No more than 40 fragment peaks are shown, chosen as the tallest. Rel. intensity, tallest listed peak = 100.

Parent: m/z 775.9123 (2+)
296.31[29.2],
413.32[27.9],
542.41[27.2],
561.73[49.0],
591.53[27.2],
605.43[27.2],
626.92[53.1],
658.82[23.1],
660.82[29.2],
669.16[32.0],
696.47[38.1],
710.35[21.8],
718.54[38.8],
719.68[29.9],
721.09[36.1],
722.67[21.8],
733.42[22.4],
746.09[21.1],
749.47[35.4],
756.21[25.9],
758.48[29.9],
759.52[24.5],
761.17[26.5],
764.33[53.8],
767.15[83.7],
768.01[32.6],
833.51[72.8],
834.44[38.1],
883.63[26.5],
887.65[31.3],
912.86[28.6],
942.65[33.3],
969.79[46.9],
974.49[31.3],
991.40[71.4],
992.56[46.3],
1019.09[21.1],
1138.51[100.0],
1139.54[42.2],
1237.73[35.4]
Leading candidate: ITVVFSANNETVTR
How sure: 0.99
Molecular formula: C67H111N19O23
Precursor mass error: +0.0 ppm
Matched intensity: 45%
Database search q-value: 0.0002
Order not fixed by the main ion series: I1-T2, S6-A7, E10-R14
Labelled peaks:
| m/z | ion |
|---|---|
| 605.43 | y5 |
| 833.51 | y7 +NN |
| 991.40 | y9 +SA |
| 1138.51 | y10 +F |
| 1237.73 | y11 +V |
| 669.16 | y12^2+ +V |
| 413.32 | b4 |
| 718.54 | b7 +FSA |
| 296.31 | b3-H2O |
| 542.41 | b5-H2O |
| 767.15 | p-H2O^2+ |
| 834.44 | y7 13C |
| 992.56 | y9 13C |
| 1139.54 | y10 13C |

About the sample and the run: The study covers Bathymodiolus thermophilus and Bathymodiolus azoricus. Experimental condition: material: gill tissue. Cleaved with trypsin. Fragment m/z values are accurate only to about 0.5.